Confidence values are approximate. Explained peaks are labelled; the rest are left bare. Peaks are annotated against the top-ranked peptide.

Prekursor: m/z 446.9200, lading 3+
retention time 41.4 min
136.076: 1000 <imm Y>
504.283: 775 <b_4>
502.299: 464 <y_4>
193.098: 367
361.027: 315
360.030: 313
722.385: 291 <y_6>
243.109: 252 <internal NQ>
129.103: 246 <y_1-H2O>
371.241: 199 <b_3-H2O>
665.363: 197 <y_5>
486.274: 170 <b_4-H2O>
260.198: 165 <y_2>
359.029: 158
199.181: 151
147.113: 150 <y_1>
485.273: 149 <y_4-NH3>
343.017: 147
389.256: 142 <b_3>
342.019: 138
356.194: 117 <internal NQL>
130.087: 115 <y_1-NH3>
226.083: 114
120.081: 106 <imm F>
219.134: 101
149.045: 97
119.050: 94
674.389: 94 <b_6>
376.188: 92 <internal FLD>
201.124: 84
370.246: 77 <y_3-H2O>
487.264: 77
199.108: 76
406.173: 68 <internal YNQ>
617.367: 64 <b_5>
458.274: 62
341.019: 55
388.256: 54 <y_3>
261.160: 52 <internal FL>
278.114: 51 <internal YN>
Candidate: KFLDIGYNQLK (99%)
Chemical formula: C63H99N15O17
Theoretical neutral mass: 1337.7343 Da
Mass error: +2.9 ppm
Protein: Leucine-rich repeat transmembrane neuronal protein 1 (LRRTM1, Q86UE6)

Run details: In terms of species, the sample is from Homo sapiens. Fragmentation was carried out by HCD.